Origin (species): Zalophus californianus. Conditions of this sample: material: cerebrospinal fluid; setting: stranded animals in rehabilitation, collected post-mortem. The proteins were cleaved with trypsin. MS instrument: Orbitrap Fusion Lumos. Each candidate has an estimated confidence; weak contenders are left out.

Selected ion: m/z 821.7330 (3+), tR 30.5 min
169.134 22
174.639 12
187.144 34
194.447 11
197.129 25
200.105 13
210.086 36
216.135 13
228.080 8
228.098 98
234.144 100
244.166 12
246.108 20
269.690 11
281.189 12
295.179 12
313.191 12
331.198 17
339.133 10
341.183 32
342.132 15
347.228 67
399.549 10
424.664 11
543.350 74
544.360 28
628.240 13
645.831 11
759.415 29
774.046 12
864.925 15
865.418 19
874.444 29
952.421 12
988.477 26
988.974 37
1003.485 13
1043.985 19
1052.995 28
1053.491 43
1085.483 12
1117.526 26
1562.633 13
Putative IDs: {"GSTIETEQKEDKNEDSEPVISK": 0.90}
Modified residues: none | Calculated mass: 2462.1660 Da | Precursor error: +4.5 ppm | Intensity explained: 67% | Cleavages seen: 10 of 21 | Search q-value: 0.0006 | Taxon: Zalophus californianus | Observed mass: 2462.177 Da
Fragment assignments: 169.134: internal PV-CO; 197.129: internal PV; 216.135: y2-H2O; 228.098: b3-H2O; 234.144: y2; 246.108: b3; 341.183: b4-H2O; 347.228: y3; 543.350: y5; 759.415: y7; 864.925: y15-NH3²⁺; 874.444: y8; 988.477: y17²⁺; 988.974: y17²⁺ iso1; 1003.485: y9; 1043.985: y18-H2O²⁺; 1052.995: y18²⁺; 1053.491: y18²⁺ iso1; 1117.526: y10